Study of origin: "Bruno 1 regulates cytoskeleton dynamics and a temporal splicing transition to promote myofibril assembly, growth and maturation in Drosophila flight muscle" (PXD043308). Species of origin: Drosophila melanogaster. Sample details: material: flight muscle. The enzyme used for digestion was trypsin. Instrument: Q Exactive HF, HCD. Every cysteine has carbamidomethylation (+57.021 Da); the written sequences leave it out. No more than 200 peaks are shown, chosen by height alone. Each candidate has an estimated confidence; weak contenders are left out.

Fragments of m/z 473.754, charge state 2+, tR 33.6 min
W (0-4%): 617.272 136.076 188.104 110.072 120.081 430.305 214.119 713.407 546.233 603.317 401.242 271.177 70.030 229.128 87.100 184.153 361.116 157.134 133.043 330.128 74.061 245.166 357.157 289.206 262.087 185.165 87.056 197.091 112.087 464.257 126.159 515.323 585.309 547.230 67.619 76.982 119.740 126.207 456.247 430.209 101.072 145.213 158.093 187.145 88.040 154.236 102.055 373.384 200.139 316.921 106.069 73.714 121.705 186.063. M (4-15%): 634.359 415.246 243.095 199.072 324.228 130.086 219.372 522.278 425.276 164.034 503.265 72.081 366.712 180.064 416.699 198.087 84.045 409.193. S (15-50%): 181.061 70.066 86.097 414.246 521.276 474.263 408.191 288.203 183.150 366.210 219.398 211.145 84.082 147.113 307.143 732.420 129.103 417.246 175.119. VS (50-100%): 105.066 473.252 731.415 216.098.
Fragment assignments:
731.415,y(6)+
216.098,b(2)+
70.066,Imm-P
86.097,Imm-L/I
521.276,y(4)+
408.191,y(3)+
183.150,PI-CO internal
366.210,y(6)++
211.145,PI internal
84.082,Imm-K-NH3
147.113,y(1)+
307.143,y(2)+
732.420,y(6)+ isotope
129.103,y(1)-H2O+
634.359,y(5)+
199.072,b(2)-NH3+
324.228,PIL internal
130.086,y(1)-NH3+
522.278,y(4)+ isotope
425.276,PILT internal
503.265,y(4)-H2O+
366.712,y(6)++ isotope
198.087,b(2)-H2O+
84.045,Imm-Q-NH3
409.193,y(3)+ isotope
188.104,a(2)+
713.407,y(6)-H2O+
87.100,Imm-L/I isotope
184.153,PI-CO internal isotope
133.043,Imm-C(cam)
74.061,Imm-T
262.087,TC internal
585.309,PILTC internal
101.072,Imm-Q
Leading candidate: SQPILTCK
Posterior probability: 99%
Lower-ranked matches: none found
Modified residues: only the fixed ones; Elemental formula: C40H71N11O13S; Theoretical neutral mass: 945.4954 Da; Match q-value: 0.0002; Taxon: Drosophila melanogaster; Observed mass: 945.493 Da